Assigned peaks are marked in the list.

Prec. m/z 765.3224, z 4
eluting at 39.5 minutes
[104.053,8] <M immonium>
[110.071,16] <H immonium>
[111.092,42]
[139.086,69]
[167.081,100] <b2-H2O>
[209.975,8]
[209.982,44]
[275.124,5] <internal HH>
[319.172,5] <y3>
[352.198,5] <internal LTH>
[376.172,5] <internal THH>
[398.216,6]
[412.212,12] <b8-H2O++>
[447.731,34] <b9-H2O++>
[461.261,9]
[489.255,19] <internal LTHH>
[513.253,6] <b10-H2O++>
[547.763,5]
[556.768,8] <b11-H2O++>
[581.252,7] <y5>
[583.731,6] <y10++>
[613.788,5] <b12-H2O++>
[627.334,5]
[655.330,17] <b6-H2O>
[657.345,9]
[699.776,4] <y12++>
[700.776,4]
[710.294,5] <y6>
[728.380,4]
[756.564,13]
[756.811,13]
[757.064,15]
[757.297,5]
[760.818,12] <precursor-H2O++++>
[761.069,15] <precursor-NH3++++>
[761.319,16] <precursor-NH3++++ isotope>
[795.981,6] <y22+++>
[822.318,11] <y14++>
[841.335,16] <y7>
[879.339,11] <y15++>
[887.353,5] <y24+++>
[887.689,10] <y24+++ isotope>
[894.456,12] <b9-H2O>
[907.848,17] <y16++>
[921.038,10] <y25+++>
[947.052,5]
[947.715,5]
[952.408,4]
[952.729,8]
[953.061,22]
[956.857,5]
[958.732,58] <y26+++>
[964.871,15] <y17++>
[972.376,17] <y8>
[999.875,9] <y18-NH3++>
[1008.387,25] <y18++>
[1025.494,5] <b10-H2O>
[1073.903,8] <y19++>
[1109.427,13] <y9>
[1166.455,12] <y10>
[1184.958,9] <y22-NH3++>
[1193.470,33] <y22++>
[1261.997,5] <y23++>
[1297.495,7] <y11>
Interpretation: (ac)-AALTHHPAAMSNGNMNTMGHMMEMMGSR, almost certain, 99%
PTMs: acetylation on the N-terminus
Formula: C121H196N40O39S7
Calculated monoisotopic mass: 3057.2628 Da
Matched intensity: 67%
Backbone bonds with an ion: 20 of 27
From protein: Cyclic AMP-responsive element-binding protein 5 (CREB5, Q02930)
Residues: 238-265
Protein's organism: Homo sapiens
Residues the ladder does not order: A1-A2, P7-A9, M15-N16, G26-R28

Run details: Derived from Homo sapiens. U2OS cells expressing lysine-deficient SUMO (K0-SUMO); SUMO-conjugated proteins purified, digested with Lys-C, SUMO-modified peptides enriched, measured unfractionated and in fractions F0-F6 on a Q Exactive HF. Sample details: strain: U2OS; material: cells; extract: SUMO-modified peptides enriched; method: Q Exactive HF, fractionated; fraction: fraction 6. The peptide ions were fragmented by HCD.